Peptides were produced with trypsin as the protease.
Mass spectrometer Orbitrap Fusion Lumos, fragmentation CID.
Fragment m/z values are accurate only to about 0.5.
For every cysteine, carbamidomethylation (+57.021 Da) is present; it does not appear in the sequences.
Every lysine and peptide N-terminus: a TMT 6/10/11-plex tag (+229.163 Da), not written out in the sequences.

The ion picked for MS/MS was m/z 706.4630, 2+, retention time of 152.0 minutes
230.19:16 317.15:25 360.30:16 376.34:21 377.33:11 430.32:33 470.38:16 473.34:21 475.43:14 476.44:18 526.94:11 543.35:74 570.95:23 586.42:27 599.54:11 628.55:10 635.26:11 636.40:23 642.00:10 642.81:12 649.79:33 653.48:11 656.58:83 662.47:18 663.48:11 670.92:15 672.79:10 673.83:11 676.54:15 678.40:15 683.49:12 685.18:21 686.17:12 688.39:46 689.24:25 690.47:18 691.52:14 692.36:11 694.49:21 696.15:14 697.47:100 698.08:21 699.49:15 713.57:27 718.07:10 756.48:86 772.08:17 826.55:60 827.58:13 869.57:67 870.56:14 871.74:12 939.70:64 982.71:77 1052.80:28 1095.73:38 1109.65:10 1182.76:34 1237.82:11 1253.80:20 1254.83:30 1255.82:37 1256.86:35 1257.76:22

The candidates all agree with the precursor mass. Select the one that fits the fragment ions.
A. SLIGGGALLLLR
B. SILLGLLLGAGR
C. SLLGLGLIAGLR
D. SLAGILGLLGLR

SILLGLLLGAGR, listed as B.

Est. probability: 99%
Explained peaks: 317.15 b1+, 360.30 y4+, 430.32 b2+, 473.34 y5+, 543.35 b3+, 586.42 y6+, 628.55 a4+, 656.58 b4+, 697.47 parent-H2O++, 699.49 y7+, 713.57 b5+, 756.48 y8+, 826.55 b6+, 827.58 b6+ isotope, 869.57 y9+, 870.56 y9+ isotope, 939.70 b7+, 982.71 y10+, 1052.80 b8+, 1095.73 y11+, 1109.65 b9+, 1237.82 b11+